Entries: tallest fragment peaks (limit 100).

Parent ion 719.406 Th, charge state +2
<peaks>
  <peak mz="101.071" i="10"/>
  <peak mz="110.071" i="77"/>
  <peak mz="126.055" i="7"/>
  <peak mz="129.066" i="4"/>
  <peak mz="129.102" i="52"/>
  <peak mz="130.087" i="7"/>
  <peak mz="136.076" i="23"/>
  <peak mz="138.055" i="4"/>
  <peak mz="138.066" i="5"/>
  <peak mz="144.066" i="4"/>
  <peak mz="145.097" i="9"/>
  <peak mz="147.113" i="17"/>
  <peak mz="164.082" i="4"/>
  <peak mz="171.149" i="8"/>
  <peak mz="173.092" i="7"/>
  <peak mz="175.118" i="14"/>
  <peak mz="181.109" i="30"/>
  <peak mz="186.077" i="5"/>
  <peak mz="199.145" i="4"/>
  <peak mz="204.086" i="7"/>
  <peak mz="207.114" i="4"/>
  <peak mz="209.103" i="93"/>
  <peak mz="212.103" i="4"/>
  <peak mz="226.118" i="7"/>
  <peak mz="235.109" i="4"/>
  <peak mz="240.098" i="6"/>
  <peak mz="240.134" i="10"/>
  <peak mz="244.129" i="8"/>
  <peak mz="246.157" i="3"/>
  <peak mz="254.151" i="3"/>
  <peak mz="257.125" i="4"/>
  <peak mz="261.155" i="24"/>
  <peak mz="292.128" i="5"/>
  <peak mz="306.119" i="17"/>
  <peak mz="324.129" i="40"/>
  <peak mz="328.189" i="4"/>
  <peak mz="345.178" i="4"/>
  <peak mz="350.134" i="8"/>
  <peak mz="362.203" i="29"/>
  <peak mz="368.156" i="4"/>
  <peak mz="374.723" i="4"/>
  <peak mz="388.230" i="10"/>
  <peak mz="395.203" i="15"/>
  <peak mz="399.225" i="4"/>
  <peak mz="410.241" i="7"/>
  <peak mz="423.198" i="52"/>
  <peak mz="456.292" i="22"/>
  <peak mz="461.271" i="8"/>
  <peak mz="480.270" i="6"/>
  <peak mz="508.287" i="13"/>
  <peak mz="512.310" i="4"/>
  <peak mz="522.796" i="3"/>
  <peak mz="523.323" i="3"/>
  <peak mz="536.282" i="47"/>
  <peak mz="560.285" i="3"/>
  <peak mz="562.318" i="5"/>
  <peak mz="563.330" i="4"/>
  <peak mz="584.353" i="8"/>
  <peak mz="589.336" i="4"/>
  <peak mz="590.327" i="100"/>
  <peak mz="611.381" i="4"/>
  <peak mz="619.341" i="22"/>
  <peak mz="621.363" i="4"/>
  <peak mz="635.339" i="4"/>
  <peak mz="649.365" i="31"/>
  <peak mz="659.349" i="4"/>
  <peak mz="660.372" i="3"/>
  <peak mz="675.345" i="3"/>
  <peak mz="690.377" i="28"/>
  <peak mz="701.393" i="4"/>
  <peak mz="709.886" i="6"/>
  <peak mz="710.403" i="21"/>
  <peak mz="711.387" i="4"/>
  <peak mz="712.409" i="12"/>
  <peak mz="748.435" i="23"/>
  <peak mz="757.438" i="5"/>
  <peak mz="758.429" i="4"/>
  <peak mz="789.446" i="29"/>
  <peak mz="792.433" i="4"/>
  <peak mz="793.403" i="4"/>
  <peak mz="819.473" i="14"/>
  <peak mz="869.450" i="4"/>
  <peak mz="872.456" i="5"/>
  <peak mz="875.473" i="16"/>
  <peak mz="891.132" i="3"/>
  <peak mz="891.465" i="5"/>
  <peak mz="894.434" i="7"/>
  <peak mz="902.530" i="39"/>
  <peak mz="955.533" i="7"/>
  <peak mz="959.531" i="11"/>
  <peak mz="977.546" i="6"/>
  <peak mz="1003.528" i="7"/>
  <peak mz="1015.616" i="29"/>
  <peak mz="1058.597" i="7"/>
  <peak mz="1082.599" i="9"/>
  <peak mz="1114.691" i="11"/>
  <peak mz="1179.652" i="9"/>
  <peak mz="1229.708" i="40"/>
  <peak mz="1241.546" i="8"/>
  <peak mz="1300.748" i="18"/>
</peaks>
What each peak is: 147.113 (y1) | 261.155 (y2) | 362.203 (y3) | 461.271 (y4) | 562.318 (y5) | 619.341 (y6) | 690.377 (y7) | 789.446 (y8) | 902.530 (y9) | 1015.616 (y10) | 1114.691 (y11) | 1229.708 (y12) | 1300.748 (y13) | 209.103 (b2) | 324.129 (b3) | 423.198 (b4) | 536.282 (b5) | 649.365 (b6) | 748.435 (b7) | 374.723 (b7^2+) | 819.473 (b8) | 410.241 (b8^2+) | 977.546 (b10) | 589.336 (b12^2+) | 129.102 (y1-H2O) | 130.087 (y1-NH3) | 244.129 (y2-NH3) | 345.178 (y3-NH3) | 306.119 (b3-H2O) | 959.531 (b10-H2O) | 480.270 (b10-H2O^2+) | 1058.597 (b11-H2O) | 181.109 (a2) | 395.203 (a4) | 508.287 (a5) | 710.403 (parent-H2O^2+) | 101.071 (int(AG-CO)) | 129.066 (int(AG)) | 328.189 (int(DVI)) | 399.225 (int(ADVI)) | 110.071 (imm H)
Candidate peptides:
* HADVIIVAGTVTNK	0.99
Molecular formula: C63H108N18O20
Cleavages seen: 13 of 13
Source protein: Probable NADH dehydrogenase [ubiquinone] iron-sulfur protein 7, mitochondrial (A0A7M7QRQ9)
Species: Nasonia vitripennis

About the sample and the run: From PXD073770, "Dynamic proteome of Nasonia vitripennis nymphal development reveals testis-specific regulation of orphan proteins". The sample is from Nasonia vitripennis. Enzyme: trypsin. Acquisition instrument: Q Exactive HF.